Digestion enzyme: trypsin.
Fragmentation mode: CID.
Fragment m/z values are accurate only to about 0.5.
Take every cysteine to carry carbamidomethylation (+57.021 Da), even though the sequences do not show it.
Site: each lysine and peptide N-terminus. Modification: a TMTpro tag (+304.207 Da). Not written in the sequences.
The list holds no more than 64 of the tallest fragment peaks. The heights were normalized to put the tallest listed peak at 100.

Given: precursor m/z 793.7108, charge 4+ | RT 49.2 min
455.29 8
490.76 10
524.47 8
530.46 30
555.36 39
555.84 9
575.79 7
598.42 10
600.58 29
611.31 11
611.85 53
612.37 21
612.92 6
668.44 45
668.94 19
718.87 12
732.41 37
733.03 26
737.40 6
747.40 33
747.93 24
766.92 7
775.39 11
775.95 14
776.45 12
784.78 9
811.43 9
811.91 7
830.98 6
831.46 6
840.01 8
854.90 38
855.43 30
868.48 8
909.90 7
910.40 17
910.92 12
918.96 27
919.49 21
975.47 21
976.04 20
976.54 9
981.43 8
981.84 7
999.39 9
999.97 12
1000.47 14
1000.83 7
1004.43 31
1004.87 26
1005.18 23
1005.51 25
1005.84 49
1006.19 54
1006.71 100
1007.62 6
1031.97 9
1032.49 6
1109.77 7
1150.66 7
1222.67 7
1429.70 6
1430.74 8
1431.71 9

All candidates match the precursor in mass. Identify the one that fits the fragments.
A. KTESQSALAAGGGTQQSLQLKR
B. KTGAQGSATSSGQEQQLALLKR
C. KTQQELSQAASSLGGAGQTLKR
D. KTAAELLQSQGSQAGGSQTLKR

(D)
In terms of matched b and y ions, the counts are 6 for A, 3 for B, 12 for C and 26 for D.

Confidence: confident
Fragment matches: 455.29: b3++, 490.76: b4++, 555.36: b5++, 575.79: y8++, 611.85: b6++ or y9++, 668.44: b7++, 718.87: y11++, 732.41: b8++, 737.40: b1, 747.40: y12++, 775.95: b9++, 811.43: y13++, 840.01: b10++, 854.90: y14++, 868.48: b11++, 918.96: y15++, 975.47: y16++, 1032.49: y17++, 1109.77: b5, 1150.66: y8, 1222.67: b6